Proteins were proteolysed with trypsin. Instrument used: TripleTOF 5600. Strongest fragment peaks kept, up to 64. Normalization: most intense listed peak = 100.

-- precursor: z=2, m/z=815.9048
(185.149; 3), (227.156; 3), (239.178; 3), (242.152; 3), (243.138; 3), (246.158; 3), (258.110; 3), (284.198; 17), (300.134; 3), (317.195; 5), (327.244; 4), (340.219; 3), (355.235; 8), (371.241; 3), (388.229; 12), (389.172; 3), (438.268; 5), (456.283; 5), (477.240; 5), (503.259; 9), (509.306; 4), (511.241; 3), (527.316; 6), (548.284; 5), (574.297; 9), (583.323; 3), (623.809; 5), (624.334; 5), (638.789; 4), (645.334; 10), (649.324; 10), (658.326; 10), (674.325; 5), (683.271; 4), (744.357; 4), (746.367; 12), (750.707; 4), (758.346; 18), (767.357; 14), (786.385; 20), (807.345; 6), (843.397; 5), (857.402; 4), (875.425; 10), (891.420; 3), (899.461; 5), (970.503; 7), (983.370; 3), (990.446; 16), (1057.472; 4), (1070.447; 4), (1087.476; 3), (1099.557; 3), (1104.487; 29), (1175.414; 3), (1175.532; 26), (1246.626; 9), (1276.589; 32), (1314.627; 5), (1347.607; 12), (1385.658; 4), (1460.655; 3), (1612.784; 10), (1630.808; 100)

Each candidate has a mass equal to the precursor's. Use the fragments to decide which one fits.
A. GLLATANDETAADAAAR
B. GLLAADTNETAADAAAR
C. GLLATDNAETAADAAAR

The answer is A, GLLATANDETAADAAAR. Matching b and y ions: 20 for A, 15 for B and 17 for C.

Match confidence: 0.99
Interpreted peaks: 246.16 [y(2)], 258.11 [int(AAD)], 284.20 [b(3)], 317.20 [y(3)], 355.24 [b(4)], 388.23 [y(4)], 438.27 [b(5)-H2O], 456.28 [b(5)], 503.26 [y(5)], 509.31 [b(6)-H2O], 527.32 [b(6)], 574.30 [y(6)], 624.33 [b(7)-NH3], 638.79 [y(13)++], 645.33 [y(7)], 746.37 [y(8)], 857.40 [y(9)-H2O], 875.43 [y(9)], 990.45 [y(10)], 1087.48 [y(11)-NH3], 1104.49 [y(11)], 1175.53 [y(12)], 1276.59 [y(13)], 1314.63 [b(14)], 1347.61 [y(14)], 1385.66 [b(15)], 1630.81 [precursor]